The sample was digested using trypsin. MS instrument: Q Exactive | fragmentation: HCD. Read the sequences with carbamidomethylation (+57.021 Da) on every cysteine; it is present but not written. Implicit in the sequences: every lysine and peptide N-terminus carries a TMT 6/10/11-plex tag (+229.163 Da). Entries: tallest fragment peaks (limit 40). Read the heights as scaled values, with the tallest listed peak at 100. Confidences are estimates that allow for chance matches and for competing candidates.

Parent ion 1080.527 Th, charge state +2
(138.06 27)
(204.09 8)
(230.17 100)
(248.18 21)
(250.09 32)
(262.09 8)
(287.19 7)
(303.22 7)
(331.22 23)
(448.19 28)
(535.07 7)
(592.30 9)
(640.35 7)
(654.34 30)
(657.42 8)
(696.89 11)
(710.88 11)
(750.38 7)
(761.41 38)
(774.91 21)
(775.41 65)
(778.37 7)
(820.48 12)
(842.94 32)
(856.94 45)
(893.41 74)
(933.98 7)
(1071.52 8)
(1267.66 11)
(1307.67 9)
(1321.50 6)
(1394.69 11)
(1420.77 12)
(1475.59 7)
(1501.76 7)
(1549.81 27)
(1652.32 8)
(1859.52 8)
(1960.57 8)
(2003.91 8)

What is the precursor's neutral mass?
Neutral mass: 2159.039 Da; formula: (m/z − 1.00728) × 2.

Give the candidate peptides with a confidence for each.
1. TTCWDGKLEYPTCA (prob. 0.99)

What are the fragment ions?
intact tag 230.17, y2 250.09, int(TC) 262.09, a1 303.22, b1 331.22, y4 448.19, b3 592.30, b7^2 654.34, int(GKLE) 657.42, b8^2 710.88, a4 750.38, b9^2 775.41, b4 778.37, b10^2 856.94, b5 893.41, parent-H2O^2 1071.52, y9 1267.66, b7 1307.67, b8 1420.77, b9 1549.81